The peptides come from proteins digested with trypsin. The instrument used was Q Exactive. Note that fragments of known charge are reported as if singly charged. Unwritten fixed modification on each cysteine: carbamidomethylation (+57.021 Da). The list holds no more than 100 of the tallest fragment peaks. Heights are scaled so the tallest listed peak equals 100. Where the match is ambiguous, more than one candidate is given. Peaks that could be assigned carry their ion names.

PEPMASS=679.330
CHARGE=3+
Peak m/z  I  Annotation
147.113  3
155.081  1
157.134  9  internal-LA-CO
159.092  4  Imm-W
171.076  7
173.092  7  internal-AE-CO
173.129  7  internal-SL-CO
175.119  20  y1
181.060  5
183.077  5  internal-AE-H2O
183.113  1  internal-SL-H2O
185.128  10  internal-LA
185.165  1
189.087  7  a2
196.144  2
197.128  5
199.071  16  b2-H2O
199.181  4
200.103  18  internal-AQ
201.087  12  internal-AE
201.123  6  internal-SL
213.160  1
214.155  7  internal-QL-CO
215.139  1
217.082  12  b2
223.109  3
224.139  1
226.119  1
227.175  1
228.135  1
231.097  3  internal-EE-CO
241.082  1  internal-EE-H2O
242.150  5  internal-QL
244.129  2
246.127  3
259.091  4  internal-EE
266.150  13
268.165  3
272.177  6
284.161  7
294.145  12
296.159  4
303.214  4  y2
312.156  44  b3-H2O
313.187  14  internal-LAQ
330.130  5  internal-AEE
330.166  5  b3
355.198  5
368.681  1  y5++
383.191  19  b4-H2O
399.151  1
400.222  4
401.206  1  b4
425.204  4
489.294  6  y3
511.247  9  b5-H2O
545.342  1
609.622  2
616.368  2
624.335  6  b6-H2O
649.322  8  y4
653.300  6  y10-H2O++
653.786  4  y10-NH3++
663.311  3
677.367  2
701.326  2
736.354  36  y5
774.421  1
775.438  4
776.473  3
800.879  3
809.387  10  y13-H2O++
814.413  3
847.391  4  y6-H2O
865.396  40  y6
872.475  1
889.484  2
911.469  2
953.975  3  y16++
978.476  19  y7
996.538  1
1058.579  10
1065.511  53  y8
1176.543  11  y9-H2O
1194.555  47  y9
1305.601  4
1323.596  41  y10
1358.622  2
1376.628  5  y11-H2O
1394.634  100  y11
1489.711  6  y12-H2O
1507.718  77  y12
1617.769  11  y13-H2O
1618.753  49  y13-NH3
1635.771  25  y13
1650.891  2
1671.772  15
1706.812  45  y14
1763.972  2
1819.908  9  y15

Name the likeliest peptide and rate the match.
1) ESLAQLAEESLESCWKR (prob. 0.99)

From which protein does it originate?
Alanine--glyoxylate aminotransferase (NEMVEDRAFT_v1g112567, A7SBV0), residues 273 to 289.

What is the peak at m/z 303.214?
You are looking at y2 at m/z 303.214, which corresponds to the last 2 residues (KR), charge 1+.